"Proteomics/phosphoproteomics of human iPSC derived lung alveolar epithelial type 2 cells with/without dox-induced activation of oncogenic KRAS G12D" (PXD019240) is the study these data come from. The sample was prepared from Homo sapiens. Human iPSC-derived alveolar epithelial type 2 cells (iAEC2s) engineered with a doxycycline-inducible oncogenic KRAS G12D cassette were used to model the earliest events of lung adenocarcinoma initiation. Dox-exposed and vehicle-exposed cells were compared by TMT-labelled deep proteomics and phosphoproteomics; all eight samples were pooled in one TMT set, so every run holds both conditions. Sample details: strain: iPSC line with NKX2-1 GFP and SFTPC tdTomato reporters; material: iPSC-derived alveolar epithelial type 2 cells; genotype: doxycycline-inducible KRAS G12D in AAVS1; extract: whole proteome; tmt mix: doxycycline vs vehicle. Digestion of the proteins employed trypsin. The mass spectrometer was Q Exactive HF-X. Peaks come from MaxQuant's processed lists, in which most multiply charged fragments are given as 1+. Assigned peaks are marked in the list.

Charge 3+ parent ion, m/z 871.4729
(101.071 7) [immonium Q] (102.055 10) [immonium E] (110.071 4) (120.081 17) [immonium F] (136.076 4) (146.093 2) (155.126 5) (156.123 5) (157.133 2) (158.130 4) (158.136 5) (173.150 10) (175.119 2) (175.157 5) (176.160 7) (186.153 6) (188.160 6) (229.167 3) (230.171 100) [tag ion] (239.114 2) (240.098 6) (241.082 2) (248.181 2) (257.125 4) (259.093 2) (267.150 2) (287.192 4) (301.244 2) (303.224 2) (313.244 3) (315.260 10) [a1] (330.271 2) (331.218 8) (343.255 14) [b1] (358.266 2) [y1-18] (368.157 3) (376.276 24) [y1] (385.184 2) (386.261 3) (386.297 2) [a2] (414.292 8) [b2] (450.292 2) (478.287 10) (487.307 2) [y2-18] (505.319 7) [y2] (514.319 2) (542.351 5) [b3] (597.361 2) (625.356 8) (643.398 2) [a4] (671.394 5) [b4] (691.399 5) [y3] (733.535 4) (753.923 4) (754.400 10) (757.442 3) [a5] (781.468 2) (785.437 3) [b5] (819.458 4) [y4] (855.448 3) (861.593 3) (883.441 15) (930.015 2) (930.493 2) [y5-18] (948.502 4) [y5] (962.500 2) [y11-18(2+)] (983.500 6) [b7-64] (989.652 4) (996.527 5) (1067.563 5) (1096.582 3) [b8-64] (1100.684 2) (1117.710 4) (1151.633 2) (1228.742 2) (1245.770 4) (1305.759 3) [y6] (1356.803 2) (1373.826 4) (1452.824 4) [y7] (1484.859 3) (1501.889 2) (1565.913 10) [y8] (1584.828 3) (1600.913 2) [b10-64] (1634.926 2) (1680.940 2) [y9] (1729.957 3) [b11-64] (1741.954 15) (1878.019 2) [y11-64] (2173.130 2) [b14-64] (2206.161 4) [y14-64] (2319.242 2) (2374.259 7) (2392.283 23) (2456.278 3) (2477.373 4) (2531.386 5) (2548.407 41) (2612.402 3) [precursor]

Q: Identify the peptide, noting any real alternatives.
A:
  (+229.16)-LAQENM(+15.99)DLFK(+229.16)EQWEK(+229.16)	almost certain, 99%